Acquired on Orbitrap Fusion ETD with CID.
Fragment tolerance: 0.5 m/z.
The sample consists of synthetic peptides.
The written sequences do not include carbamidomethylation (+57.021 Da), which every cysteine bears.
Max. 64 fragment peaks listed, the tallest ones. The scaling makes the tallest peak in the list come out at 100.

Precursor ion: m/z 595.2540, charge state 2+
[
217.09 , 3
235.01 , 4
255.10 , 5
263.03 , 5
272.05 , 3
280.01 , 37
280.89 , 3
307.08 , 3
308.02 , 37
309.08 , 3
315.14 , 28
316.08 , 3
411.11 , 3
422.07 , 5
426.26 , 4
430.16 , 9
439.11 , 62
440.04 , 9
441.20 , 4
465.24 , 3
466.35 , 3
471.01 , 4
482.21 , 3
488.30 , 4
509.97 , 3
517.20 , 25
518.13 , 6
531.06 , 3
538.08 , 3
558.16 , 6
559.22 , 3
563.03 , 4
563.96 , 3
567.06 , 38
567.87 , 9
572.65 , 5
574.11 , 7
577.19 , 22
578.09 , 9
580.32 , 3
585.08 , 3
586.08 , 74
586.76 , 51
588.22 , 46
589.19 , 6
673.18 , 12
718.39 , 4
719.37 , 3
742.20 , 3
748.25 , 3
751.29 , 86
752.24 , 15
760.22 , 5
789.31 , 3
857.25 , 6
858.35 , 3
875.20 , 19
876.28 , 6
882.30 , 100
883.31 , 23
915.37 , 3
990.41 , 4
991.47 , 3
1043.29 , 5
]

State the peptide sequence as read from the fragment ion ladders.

The neutral mass calculated from the precursor m/z 595.2540 and charge 2+ is 1188.493 Da.

Reading from the C-terminal end, the y series starts at water plus a proton (19.018):
y? 315.14: +296.12 = a gap, not read here
y? 430.16: +115.02 = D
y? 517.20: +87.04 = S
y? 588.22: +71.02 = A
y? 751.29: +163.07 = Y
y? 882.30: +131.01 = M
What remains between the final y ion and the whole peptide (MH+)? 307.20 = maybe C(+57.02) + F, or C(+57.02) + M(+15.99); order not shown

b series, reading in from the N-terminus, initial value a proton (1.007):
b2 308.02: +307.01 = maybe C(+57.02) + F, or C(+57.02) + M(+15.99); order not shown
b3 439.11: +131.09 = M
b5 673.18: +234.07 = maybe A + Y, or F + S, or H + P, or M(+15.99) + S; order not shown
b6 760.22: +87.04 = S
b7 875.20: +114.98 = D
b9 1043.29: +168.09 = maybe A + P; order not shown
Step from the last b ion to MH+ less water: 128.20 = K/Q

The steps fix {307.01}MYASD{168.09}(K/Q), where a mass stands for residues that they leave open.

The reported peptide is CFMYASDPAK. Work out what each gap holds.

- C[+57.0215]F: calculated 307.099, observed 307.01
- PA: calculated 168.090, observed 168.09
The peptide's calculated mass is 1188.494 Da.

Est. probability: 99%
What each peak is:
a2: 280.01
b2: 308.02
y3: 315.14
a3: 411.11
y4: 430.16
b3: 439.11
b3 isotope: 440.04
y5: 517.20
y5 isotope: 518.13
a4: 574.11
prec-18^2+: 586.08
y6: 588.22
y6 isotope: 589.19
b5: 673.18
b6-18: 742.20
y7: 751.29
y7 isotope: 752.24
b6: 760.22
b7-18: 857.25
b7-18 isotope: 858.35
b7: 875.20
b7 isotope: 876.28
y8: 882.30
y8 isotope: 883.31
b9: 1043.29